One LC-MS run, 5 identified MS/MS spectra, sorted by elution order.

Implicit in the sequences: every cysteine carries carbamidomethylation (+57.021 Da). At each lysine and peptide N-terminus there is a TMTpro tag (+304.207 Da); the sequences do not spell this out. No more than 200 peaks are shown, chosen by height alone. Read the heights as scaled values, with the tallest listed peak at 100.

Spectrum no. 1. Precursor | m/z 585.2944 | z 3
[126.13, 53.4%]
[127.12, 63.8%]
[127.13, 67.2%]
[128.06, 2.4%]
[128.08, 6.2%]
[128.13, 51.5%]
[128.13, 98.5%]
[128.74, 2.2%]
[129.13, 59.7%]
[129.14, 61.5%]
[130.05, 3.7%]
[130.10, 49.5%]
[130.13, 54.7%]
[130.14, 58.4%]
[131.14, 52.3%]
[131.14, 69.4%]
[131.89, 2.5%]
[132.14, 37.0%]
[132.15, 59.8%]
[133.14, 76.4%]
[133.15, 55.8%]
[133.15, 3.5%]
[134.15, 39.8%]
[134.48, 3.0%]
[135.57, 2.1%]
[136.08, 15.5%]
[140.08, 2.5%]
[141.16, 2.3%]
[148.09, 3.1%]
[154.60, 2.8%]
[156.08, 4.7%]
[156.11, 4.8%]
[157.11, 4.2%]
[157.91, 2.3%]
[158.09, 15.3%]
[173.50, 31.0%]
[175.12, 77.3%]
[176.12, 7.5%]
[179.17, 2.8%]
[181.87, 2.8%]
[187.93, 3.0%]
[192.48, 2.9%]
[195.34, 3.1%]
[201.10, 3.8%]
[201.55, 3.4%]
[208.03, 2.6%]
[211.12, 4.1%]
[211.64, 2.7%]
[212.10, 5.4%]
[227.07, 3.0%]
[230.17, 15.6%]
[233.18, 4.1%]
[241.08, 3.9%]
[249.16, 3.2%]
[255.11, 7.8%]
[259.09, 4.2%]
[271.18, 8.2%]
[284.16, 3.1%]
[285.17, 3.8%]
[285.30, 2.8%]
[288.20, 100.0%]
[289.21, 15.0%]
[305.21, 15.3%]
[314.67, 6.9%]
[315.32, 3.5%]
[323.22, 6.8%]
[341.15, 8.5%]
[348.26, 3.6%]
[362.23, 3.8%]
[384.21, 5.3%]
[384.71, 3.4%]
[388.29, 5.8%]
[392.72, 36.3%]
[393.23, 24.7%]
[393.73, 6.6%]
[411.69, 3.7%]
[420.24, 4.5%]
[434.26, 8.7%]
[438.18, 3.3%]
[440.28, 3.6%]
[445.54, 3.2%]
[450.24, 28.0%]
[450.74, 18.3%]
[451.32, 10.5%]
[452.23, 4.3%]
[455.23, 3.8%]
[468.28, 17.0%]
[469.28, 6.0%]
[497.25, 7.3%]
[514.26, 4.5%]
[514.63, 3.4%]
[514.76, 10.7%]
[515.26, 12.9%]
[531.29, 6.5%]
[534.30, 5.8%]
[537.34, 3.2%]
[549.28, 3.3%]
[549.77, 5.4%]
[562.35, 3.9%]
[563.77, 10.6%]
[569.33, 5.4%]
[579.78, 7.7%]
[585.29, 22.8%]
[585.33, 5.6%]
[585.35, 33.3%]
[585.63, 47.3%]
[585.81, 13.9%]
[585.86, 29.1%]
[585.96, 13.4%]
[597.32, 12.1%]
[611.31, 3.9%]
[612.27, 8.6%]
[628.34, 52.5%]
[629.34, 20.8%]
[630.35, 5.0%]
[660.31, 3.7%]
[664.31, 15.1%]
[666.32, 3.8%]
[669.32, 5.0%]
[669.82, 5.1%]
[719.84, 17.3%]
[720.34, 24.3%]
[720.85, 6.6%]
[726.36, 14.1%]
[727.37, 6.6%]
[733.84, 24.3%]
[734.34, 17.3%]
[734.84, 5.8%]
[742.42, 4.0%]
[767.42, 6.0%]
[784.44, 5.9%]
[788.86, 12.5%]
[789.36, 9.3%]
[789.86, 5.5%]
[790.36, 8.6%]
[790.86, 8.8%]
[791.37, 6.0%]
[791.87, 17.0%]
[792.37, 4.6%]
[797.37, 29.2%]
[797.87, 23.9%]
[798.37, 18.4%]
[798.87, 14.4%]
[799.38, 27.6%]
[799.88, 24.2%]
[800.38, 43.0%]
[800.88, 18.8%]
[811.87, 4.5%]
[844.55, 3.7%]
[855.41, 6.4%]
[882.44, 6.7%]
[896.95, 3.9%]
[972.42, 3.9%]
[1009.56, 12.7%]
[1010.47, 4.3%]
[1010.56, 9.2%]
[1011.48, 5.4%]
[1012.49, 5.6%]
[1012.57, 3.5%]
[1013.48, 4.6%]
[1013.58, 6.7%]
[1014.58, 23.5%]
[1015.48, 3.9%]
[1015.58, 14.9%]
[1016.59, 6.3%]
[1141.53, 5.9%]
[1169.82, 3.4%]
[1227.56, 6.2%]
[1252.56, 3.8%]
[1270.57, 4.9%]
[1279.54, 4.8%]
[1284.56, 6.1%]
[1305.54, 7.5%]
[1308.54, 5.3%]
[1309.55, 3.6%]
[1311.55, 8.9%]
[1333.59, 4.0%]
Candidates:
1) YEEEDRPNEIR | firm
Modified residues: only the fixed ones; Precursor mass error: +0.6 ppm; Cleavages seen: 10 of 10
Fragment matches:
126.13: reporter ion
127.12: reporter ion
127.13: reporter ion
128.13: reporter ion
128.13: reporter ion
129.13: reporter ion
129.14: reporter ion
130.13: reporter ion
130.14: reporter ion
131.14: reporter ion
131.14: reporter ion
132.14: reporter ion
132.15: reporter ion
133.14: reporter ion
133.15: reporter ion
133.15: reporter ion
134.15: reporter ion
136.08: immonium Y
157.11: y1-H2O
158.09: y1-NH3
175.12: y1
176.12: y1 isotope
212.10: int PN
241.08: int EE-H2O
259.09: int EE
271.18: y2-NH3
288.20: y2
289.21: y2 isotope
305.21: whole tag
314.67: y5²⁺
341.15: int PNE
384.21: y6-NH3²⁺
384.71: y6-NH3²⁺ isotope
392.72: y6²⁺
393.23: y6²⁺ isotope
393.73: y6²⁺ 2nd isotope
440.28: a1
450.24: y7²⁺
450.74: y7²⁺ isotope
468.28: b1
469.28: b1 isotope
497.25: int RPNE
514.26: y4-NH3
514.76: y8²⁺
515.26: y8²⁺ isotope
531.29: y4
563.77: b6²⁺
569.33: a2
585.29: precursor³⁺
585.63: precursor³⁺ isotope
585.96: precursor³⁺ 2nd isotope
597.32: b2
611.31: y5-NH3
628.34: y5
629.34: y5 isotope
630.35: y5 2nd isotope
660.31: b8-H2O²⁺
669.32: b8²⁺
669.82: b8²⁺ isotope
726.36: b3
727.37: b3 isotope
733.84: b9²⁺
734.34: b9²⁺ isotope
734.84: b9²⁺ 2nd isotope
767.42: y6-NH3
784.44: y6
855.41: b4
882.44: y7-NH3
1011.48: y8-NH3
1012.49: y8-NH3 isotope
1013.48: y8-NH3 2nd isotope

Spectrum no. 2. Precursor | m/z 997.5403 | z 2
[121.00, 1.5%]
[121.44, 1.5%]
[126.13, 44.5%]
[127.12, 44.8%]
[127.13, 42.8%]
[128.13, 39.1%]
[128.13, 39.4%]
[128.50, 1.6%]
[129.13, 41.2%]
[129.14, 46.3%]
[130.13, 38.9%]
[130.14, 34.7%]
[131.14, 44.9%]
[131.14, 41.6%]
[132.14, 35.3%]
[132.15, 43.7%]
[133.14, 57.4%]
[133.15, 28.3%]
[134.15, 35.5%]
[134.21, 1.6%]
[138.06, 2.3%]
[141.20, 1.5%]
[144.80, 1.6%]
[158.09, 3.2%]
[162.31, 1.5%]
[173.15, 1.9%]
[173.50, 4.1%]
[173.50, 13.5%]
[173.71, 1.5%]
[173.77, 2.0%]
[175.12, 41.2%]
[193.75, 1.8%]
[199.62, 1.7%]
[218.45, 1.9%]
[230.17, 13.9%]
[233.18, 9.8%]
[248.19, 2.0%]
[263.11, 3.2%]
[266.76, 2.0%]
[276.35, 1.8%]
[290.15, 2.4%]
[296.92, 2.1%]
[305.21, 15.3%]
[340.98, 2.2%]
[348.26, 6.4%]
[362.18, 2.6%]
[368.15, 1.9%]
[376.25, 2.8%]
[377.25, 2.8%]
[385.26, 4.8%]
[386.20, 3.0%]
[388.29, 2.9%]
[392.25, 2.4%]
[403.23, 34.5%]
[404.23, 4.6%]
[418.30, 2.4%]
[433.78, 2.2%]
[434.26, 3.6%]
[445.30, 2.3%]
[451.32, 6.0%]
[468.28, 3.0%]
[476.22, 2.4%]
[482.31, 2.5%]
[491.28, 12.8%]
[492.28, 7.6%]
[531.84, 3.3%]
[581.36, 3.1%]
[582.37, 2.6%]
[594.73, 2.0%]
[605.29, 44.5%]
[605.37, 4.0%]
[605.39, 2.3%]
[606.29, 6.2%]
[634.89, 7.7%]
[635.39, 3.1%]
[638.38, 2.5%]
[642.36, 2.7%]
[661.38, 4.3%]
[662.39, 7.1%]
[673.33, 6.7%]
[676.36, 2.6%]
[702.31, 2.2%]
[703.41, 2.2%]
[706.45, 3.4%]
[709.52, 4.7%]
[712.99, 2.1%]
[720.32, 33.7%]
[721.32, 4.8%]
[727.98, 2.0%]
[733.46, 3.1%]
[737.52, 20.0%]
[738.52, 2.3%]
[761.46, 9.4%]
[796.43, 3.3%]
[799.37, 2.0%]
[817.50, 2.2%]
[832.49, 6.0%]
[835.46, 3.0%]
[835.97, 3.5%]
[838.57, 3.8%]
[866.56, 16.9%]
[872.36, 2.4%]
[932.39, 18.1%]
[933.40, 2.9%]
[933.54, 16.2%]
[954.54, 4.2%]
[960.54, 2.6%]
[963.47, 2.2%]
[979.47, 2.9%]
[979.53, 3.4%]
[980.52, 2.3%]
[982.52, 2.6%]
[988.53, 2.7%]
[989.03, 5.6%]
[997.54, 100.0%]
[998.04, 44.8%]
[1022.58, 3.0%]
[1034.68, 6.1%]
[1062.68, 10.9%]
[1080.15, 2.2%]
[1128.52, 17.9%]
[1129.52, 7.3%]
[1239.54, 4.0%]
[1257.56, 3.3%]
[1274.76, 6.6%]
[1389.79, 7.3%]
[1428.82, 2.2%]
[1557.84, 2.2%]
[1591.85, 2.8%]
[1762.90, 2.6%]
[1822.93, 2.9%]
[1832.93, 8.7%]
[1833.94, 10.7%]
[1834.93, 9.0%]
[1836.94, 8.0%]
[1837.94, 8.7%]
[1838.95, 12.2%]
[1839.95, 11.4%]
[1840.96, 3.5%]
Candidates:
1) KEPVPDDSDLDR | firm
Modified residues: only the fixed ones; Precursor mass error: +2.4 ppm; Cleavages seen: 8 of 11
Fragment matches:
126.13: reporter ion
127.12: reporter ion
127.13: reporter ion
128.13: reporter ion
128.13: reporter ion
129.13: reporter ion
129.14: reporter ion
130.13: reporter ion
130.14: reporter ion
131.14: reporter ion
131.14: reporter ion
132.14: reporter ion
132.15: reporter ion
133.14: reporter ion
133.15: reporter ion
134.15: reporter ion
158.09: y1-NH3
175.12: y1
290.15: y2
305.21: whole tag
386.20: y3-NH3
403.23: y3
404.23: y3 isotope
605.29: y5
606.29: y5 isotope
702.31: y6-H2O
709.52: a1
720.32: y6
721.32: y6 isotope
737.52: b1
738.52: b1 isotope
796.43: b9²⁺
838.57: a2
866.56: b2
932.39: y8
933.40: y8 isotope
988.53: precursor-H2O²⁺
989.03: precursor-NH3²⁺
997.54: precursor²⁺
998.04: precursor²⁺ isotope
1034.68: a4
1062.68: b4
1128.52: y10
1129.52: y10 isotope
1239.54: y11-H2O
1257.56: y11
1274.76: b6
1389.79: b7
1591.85: b9

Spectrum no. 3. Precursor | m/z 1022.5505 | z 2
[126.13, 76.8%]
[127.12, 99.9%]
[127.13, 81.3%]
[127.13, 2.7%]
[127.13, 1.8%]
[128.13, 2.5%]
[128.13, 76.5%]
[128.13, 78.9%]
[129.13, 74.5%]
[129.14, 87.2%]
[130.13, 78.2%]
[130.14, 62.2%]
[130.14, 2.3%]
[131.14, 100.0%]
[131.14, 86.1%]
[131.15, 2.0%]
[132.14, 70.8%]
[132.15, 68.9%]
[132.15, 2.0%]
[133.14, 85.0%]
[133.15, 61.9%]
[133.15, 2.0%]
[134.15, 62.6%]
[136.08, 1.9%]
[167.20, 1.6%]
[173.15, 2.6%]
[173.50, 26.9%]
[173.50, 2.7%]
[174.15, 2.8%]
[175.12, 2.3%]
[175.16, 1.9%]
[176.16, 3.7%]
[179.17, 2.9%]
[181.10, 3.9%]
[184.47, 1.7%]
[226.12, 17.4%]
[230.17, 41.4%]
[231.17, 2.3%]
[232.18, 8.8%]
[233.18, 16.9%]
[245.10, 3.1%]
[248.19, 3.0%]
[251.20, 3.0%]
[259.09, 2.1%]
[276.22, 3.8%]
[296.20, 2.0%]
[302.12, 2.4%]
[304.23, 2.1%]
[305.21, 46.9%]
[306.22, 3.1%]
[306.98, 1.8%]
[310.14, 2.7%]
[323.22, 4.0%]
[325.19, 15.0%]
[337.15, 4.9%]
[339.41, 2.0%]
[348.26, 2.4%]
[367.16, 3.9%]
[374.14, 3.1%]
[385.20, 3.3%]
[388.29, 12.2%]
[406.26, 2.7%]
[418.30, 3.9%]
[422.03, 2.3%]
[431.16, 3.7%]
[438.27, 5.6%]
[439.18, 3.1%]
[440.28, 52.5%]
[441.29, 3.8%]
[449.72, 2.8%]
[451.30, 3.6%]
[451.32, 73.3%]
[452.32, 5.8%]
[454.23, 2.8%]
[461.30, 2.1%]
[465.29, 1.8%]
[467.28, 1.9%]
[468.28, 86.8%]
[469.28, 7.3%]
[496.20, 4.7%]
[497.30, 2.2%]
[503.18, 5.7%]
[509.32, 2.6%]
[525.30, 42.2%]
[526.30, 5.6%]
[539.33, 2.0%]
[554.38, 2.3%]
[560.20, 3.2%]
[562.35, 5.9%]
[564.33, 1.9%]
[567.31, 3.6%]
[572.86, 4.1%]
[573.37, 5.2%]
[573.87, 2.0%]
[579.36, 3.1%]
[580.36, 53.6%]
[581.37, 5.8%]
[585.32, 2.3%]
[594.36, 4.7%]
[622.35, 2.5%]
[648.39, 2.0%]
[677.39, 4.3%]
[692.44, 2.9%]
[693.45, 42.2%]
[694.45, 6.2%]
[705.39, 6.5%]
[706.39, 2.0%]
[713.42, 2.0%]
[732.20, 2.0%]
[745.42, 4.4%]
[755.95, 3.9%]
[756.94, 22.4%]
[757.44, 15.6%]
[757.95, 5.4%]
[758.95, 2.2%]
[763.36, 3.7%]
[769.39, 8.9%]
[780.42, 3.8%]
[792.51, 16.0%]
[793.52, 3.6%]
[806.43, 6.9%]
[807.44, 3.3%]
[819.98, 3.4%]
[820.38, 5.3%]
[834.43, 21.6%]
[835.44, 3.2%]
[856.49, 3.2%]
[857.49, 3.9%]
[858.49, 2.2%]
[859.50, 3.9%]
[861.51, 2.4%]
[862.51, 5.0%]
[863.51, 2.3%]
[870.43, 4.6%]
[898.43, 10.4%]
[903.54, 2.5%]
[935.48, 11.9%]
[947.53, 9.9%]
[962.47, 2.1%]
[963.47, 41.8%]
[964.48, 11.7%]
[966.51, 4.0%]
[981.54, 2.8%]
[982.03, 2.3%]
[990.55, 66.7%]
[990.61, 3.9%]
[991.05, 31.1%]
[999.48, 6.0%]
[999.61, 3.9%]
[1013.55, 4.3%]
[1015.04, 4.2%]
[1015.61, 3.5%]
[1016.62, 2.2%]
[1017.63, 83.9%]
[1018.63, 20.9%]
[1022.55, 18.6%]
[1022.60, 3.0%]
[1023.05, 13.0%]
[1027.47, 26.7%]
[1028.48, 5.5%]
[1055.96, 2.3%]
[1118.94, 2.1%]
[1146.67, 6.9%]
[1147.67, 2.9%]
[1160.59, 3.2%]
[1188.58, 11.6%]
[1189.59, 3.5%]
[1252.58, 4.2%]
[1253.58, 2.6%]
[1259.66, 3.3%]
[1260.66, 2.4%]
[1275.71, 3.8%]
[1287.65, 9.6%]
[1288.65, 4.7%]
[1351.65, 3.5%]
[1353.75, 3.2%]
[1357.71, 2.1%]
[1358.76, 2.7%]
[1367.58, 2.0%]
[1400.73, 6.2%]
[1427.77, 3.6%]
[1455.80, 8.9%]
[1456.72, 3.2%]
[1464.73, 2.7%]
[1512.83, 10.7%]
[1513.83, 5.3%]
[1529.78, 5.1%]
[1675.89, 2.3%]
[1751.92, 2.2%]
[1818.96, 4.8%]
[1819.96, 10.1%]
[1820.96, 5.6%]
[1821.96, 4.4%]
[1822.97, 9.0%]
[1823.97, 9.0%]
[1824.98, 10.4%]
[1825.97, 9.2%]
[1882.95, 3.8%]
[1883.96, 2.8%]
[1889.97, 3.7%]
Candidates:
1) YGPM(ox)EEPQVIEK | firm
Modified residues: oxidation on M4; Precursor mass error: +1.0 ppm; Cleavages seen: 10 of 11
Fragment matches:
126.13: reporter ion
127.12: reporter ion
127.13: reporter ion
127.13: reporter ion
127.13: reporter ion
128.13: reporter ion
128.13: reporter ion
128.13: reporter ion
129.13: reporter ion
129.14: reporter ion
130.13: reporter ion
130.14: reporter ion
130.14: reporter ion
131.14: reporter ion
131.14: reporter ion
131.15: reporter ion
132.14: reporter ion
132.15: reporter ion
132.15: reporter ion
133.14: reporter ion
133.15: reporter ion
133.15: reporter ion
134.15: reporter ion
136.08: immonium Y
226.12: int PQ
245.10: int PM(ox)
259.09: int EE
302.12: int GPM(ox)
305.21: whole tag
306.22: whole tag isotope
325.19: int PQV
374.14: int PM(ox)E
431.16: int GPM(ox)E
438.27: int PQVI
440.28: a1
441.29: a1 isotope
451.32: y1
452.32: y1 isotope
454.23: int EPQV
468.28: b1
469.28: b1 isotope
497.30: a2
503.18: int PM(ox)EE
509.32: y6²⁺
525.30: b2
526.30: b2 isotope
562.35: y2-H2O
567.31: int PQVIE
580.36: y2
581.37: y2 isotope
594.36: a3
622.35: b3
693.45: y3
694.45: y3 isotope
705.39: b4-CH4SO
706.39: b4-CH4SO isotope
769.39: b4
792.51: y4
793.52: y4 isotope
834.43: b5-CH4SO
835.44: b5-CH4SO isotope
870.43: a5
898.43: b5
903.54: y5-NH3
963.47: b6-CH4SO
964.48: b6-CH4SO isotope
990.55: precursor-CH4SO²⁺
991.05: precursor-CH4SO²⁺ isotope
999.48: a6
999.61: y6-H2O
1013.55: precursor-H2O²⁺
1017.63: y6
1018.63: y6 isotope
1022.55: precursor²⁺
1023.05: precursor²⁺ isotope
1027.47: b6
1028.48: b6 isotope
1146.67: y7
1147.67: y7 isotope
1188.58: b8-CH4SO
1189.59: b8-CH4SO isotope
1252.58: b8
1253.58: b8 isotope
1275.71: y8
1287.65: b9-CH4SO
1288.65: b9-CH4SO isotope
1351.65: b9
1400.73: b10-CH4SO
1455.80: y10-CH4SO
1464.73: b10
1512.83: y11-CH4SO
1513.83: y11-CH4SO isotope
1529.78: b11-CH4SO

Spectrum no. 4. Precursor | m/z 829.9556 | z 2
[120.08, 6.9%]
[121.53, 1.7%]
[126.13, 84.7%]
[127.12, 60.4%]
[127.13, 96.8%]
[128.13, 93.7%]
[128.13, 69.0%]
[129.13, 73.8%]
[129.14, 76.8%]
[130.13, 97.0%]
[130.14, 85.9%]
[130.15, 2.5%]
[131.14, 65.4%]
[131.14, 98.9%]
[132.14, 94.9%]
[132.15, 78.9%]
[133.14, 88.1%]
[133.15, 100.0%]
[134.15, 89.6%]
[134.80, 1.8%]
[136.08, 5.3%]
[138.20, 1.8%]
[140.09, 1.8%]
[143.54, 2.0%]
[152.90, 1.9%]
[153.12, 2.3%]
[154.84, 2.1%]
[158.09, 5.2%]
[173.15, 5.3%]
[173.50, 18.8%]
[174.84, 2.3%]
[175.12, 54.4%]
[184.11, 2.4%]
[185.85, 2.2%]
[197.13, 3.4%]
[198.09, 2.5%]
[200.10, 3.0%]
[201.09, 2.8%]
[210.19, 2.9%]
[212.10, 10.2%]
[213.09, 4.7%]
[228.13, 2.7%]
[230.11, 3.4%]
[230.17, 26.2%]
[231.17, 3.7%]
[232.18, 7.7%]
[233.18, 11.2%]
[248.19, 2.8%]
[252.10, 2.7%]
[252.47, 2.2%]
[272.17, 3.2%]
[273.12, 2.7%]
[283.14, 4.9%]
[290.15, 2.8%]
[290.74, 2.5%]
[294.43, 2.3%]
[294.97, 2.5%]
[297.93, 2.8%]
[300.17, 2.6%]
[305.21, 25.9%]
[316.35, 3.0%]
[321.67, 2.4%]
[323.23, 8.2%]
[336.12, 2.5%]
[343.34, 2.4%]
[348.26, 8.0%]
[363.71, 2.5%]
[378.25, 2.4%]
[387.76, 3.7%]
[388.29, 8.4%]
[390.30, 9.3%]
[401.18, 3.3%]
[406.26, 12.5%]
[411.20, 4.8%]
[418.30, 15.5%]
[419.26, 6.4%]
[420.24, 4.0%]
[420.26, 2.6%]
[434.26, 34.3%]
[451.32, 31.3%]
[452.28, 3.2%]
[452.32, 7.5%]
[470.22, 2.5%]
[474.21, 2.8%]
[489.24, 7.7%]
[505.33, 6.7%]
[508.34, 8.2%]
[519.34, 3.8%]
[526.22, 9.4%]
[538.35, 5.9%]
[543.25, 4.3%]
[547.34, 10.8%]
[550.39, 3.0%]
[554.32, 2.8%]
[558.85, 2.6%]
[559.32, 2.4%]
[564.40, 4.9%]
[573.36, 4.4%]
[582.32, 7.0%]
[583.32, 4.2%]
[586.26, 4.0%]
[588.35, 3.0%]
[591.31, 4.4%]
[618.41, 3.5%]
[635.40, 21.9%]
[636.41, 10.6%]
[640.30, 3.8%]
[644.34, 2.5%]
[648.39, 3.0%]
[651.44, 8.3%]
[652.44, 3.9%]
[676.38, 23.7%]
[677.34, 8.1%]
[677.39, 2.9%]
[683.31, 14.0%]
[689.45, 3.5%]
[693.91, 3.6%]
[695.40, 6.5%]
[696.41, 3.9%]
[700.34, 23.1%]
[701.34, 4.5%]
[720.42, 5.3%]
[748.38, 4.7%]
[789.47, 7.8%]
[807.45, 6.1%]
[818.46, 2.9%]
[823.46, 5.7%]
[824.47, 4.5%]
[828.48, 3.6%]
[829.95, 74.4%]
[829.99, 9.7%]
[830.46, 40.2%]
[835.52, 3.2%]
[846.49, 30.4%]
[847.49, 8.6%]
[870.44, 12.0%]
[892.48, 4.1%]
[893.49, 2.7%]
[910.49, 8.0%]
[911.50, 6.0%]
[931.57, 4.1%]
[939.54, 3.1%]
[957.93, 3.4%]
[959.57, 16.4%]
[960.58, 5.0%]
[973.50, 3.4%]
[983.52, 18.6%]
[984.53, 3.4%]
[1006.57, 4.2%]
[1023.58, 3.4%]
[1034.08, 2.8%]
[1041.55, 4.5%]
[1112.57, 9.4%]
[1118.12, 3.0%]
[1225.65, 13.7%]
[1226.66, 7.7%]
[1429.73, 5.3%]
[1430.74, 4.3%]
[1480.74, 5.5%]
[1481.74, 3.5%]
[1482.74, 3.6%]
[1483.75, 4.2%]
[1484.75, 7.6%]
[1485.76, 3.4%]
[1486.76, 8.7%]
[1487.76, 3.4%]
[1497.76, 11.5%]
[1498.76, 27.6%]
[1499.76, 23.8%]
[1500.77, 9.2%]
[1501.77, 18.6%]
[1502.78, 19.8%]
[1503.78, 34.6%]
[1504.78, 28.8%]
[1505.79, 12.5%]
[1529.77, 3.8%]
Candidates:
1) EIEIGIPNAQDR | firm
Modified residues: only the fixed ones; Precursor mass error: +0.4 ppm; Cleavages seen: 9 of 11
Fragment matches:
126.13: reporter ion
127.12: reporter ion
127.13: reporter ion
128.13: reporter ion
128.13: reporter ion
129.13: reporter ion
129.14: reporter ion
130.13: reporter ion
130.14: reporter ion
130.15: reporter ion
131.14: reporter ion
131.14: reporter ion
132.14: reporter ion
132.15: reporter ion
133.14: reporter ion
133.15: reporter ion
134.15: reporter ion
158.09: y1-NH3
175.12: y1
273.12: y2-NH3
283.14: int PNA
290.15: y2
305.21: whole tag
401.18: y3-NH3
406.26: a1
411.20: int PNAQ
434.26: b1
489.24: y4
519.34: a2
526.22: int PNAQD
547.34: b2
586.26: y5-NH3
648.39: a3
676.38: b3
677.39: b3 isotope
683.31: y6-NH3
700.34: y6
701.34: y6 isotope
789.47: b4
829.95: precursor²⁺
830.46: precursor²⁺ isotope
846.49: b5
847.49: b5 isotope
870.44: y8
931.57: a6
959.57: b6
960.58: b6 isotope
983.52: y9
984.53: y9 isotope
1112.57: y10
1225.65: y11
1226.66: y11 isotope

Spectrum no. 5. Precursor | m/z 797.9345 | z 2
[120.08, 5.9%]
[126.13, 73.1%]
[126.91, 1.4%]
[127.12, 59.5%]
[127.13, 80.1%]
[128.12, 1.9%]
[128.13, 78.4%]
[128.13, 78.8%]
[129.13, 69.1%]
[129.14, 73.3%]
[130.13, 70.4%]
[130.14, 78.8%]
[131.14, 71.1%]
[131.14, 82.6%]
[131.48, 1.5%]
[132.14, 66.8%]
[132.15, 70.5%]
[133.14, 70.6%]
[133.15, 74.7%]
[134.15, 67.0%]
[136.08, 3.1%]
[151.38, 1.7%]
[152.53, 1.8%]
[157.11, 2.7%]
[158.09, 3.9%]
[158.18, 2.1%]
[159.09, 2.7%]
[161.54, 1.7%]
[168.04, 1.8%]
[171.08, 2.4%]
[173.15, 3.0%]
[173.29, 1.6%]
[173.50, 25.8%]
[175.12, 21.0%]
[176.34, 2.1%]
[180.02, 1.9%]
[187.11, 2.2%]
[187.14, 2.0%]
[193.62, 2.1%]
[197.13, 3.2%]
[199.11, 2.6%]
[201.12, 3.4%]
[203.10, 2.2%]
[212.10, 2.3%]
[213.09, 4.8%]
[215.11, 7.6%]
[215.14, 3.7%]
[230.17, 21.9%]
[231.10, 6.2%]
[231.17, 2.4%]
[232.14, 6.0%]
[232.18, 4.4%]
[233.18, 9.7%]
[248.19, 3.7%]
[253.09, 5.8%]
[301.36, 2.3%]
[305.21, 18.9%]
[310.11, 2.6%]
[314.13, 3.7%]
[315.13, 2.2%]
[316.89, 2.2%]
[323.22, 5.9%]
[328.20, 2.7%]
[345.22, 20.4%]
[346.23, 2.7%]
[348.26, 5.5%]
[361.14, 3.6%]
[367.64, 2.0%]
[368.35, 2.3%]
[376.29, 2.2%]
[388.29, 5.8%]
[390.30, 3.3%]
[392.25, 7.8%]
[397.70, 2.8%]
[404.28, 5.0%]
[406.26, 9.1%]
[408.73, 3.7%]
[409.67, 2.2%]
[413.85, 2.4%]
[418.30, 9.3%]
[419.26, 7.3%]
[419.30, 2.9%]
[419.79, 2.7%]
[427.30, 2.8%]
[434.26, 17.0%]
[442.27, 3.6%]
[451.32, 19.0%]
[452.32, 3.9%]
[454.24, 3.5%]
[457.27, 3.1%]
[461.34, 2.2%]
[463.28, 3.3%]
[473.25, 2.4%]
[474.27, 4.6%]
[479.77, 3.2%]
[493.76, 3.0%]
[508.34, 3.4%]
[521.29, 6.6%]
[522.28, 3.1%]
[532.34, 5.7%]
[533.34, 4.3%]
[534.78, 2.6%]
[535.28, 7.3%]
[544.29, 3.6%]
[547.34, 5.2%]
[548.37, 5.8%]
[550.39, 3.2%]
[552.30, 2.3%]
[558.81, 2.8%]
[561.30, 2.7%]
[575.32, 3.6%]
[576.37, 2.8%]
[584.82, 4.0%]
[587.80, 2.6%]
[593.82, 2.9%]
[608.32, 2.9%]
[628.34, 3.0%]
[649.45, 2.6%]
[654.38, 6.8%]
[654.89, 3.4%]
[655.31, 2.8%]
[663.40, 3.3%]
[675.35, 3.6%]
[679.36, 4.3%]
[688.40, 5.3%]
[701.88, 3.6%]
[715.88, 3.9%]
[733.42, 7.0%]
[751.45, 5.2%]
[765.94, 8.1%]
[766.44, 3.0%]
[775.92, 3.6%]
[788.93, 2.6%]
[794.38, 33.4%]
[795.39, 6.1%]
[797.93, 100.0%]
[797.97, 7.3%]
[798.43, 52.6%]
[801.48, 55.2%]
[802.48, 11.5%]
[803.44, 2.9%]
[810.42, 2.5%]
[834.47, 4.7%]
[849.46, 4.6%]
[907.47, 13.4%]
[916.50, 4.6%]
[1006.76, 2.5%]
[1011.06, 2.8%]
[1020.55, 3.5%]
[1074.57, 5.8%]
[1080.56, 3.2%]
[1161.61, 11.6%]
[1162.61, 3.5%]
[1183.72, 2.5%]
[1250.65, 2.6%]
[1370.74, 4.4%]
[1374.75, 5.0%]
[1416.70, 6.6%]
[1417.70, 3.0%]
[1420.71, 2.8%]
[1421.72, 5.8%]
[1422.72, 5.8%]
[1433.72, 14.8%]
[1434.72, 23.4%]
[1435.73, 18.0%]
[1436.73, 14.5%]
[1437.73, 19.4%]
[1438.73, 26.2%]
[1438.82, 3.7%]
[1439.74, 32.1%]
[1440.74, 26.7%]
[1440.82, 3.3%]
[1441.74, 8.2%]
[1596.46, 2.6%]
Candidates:
1) ESSADILTEIGR | firm
Modified residues: only the fixed ones; Precursor mass error: +0.6 ppm; Cleavages seen: 11 of 11
Fragment matches:
126.13: reporter ion
127.12: reporter ion
127.13: reporter ion
128.12: reporter ion
128.13: reporter ion
128.13: reporter ion
129.13: reporter ion
129.14: reporter ion
130.13: reporter ion
130.14: reporter ion
131.14: reporter ion
131.14: reporter ion
132.14: reporter ion
132.15: reporter ion
133.14: reporter ion
133.15: reporter ion
134.15: reporter ion
157.11: y1-H2O
158.09: y1-NH3
175.12: y1
215.11: y2-NH3
232.14: y2
305.21: whole tag
328.20: y3-NH3
345.22: y3
346.23: y3 isotope
361.14: int SSAD
406.26: a1
434.26: b1
457.27: int ILTE
474.27: y4
521.29: b2
575.32: y5
608.32: b3
679.36: b4
688.40: y6
788.93: precursor-H2O²⁺
794.38: b5
795.39: b5 isotope
797.93: precursor²⁺
798.43: precursor²⁺ isotope
801.48: y7
802.48: y7 isotope
907.47: b6
916.50: y8
1020.55: b7
1074.57: y10
1161.61: y11
1162.61: y11 isotope
1250.65: b9

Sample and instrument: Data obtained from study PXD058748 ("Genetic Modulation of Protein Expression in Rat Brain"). Organism: Rattus norvegicus. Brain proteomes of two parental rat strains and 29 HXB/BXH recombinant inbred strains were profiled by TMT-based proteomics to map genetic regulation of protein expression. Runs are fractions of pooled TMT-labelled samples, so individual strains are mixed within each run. Digest: trypsin. Acquisition details: instrument Orbitrap Fusion, fragmentation HCD.